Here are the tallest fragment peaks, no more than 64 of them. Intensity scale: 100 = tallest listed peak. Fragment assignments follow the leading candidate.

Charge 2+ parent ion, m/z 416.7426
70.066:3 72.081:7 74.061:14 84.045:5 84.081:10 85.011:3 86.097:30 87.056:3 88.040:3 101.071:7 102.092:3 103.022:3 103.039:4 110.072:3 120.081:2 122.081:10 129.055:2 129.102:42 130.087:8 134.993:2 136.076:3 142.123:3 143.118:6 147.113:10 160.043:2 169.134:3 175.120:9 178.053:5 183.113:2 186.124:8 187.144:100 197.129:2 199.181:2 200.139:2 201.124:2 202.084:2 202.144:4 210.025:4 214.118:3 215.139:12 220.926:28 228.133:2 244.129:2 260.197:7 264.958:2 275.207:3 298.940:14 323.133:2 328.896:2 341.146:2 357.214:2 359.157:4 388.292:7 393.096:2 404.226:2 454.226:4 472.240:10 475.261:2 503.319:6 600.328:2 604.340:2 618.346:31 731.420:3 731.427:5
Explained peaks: 147.113 [y1]; 260.197 [y2]; 388.292 [y3]; 503.319 [y4]; 618.346 [y5]; 731.427 [y6]; 215.139 [b2]; 129.102 [y1-H2O]; 130.087 [y1-NH3]; 357.214 [y6-H2O++]; 197.129 [b2-H2O]; 74.061 [a1]; 187.144 [a2]; 244.129 [int. DK]; 359.157 [int. DDK]; 472.240 [int. LDDK]; 84.081 [imm(K-NH3)]; 86.097 [imm(L/I)]; 88.040 [imm(D)]
Peptide call: TLDDKLK
Match probability: 0.99
PTMs: none
Elemental formula: C36H65N9O13
Calculated mass: 831.4702 Da
Share of listed intensity explained: 62%
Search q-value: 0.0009
Observed mass: 831.471 Da

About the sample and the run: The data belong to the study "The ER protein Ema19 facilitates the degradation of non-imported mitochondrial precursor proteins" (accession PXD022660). The study covers Chlamydomonas reinhardtii and Saccharomyces cerevisiae. The sample: material: cell lysate; medium: full medium with 2% glucose; extract: GFP-Trap co-immunoprecipitation, on-bead tryptic digest. The sample was digested using trypsin. The instrument was Q Exactive HF. Fragment peaks have been charge-reduced to 1+ wherever their charge could be determined.